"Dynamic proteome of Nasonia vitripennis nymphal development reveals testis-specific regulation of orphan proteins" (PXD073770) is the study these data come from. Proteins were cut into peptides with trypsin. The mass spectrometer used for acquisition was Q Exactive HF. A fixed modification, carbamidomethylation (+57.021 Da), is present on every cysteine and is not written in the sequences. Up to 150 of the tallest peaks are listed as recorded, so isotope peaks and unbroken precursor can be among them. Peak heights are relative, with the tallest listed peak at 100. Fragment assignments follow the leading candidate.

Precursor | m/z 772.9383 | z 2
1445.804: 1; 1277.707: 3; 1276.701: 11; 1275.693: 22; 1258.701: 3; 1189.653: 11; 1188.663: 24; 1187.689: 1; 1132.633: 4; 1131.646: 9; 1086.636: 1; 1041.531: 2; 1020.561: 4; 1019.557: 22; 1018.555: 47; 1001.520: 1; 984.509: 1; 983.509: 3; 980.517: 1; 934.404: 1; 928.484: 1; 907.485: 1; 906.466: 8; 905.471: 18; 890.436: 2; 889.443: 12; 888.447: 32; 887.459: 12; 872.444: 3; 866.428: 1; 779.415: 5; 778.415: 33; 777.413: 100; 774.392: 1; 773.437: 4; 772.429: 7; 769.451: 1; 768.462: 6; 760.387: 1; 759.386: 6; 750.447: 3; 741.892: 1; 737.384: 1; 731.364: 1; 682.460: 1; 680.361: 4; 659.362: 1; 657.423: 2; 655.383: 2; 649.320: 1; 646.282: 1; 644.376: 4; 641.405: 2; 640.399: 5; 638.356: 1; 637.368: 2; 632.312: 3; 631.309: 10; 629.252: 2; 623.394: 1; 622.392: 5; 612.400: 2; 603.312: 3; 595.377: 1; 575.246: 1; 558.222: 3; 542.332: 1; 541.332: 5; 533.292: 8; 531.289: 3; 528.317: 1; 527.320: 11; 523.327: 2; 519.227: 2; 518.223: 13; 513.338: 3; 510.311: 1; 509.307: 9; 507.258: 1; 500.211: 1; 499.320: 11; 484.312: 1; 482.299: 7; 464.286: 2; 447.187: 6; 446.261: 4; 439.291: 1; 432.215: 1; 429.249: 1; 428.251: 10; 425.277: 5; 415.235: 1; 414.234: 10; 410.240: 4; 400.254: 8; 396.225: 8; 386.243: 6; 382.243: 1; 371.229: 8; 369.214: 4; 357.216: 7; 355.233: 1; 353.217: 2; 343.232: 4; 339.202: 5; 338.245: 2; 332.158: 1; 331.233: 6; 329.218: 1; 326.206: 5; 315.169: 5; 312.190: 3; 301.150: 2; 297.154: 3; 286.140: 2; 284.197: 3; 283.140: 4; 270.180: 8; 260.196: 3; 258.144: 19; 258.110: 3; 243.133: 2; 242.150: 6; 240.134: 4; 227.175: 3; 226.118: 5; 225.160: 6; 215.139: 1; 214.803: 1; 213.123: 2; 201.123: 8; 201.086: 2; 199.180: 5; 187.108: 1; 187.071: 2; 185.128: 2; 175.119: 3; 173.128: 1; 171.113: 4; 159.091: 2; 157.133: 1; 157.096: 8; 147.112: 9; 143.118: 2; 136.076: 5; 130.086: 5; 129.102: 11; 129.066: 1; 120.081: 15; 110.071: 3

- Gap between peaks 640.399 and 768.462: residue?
  The gap amounts to 128.063; the matching residue is glutamine (Q) at residue mass 128.059.

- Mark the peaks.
  y7 (777.41), y9 (1018.56), y7 M+1 (778.42), y8-NH3 (888.45), y11 (1188.66), y9 M+1 (1019.56), y12 (1275.69), internal GLS (258.14), y8 (905.47), F immonium (120.08), internal PFSDA (518.22), y8-NH3 M+1 (889.44), y8-H2O (887.46), a6 (499.32), y12 M+1 (1276.70), a2 (129.10), b6 (527.32), b5 (414.23), y4-H2O (428.25), internal PFSDAI (631.31), y10 (1131.65), y1 (147.11), b6-H2O (509.31), y5 (533.29), internal LSGL (371.23), y8 M+1 (906.47), b2 (157.10), b3 (270.18), b5-H2O (396.23), internal LS (201.12), b4 (357.22), internal PFSD (447.19), internal LQ (242.15), y3 (331.23), b8 (768.46), b7 (640.40), internal QP (226.12), b4-H2O (339.20), y7 M+2 (779.42), internal LL-CO (199.18), y1-NH3 (130.09), b7-H2O (622.39), internal GLS-H2O (240.13), y4 (446.26), y6 (680.36), y9 M+2 (1020.56), internal GL (171.11), internal PFSDAI M+1 (632.31), b8-H2O (750.45), internal LL (227.18), y12 M+2 (1277.71), y2 (260.20), internal GLL (284.20), internal PFSDA M+1 (519.23), internal GL-CO (143.12), internal DA (187.07), b7 M+1 (641.41), internal AI (185.13), y9-NH3 (1001.52), y12++ (638.36), b5 M+1 (415.24), y14 (1445.80), a4 (329.22), internal LLQ (355.23), b6-H2O M+1 (510.31), internal PFS (332.16), internal AI-CO (157.13), b7-H2O M+1 (623.39), internal LS-CO (173.13)

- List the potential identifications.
  1) VGLSGLLQPFSDAIK | 99%

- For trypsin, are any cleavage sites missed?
  None.

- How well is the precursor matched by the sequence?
  +0.7 ppm, based on a calculated m/z of 772.9378.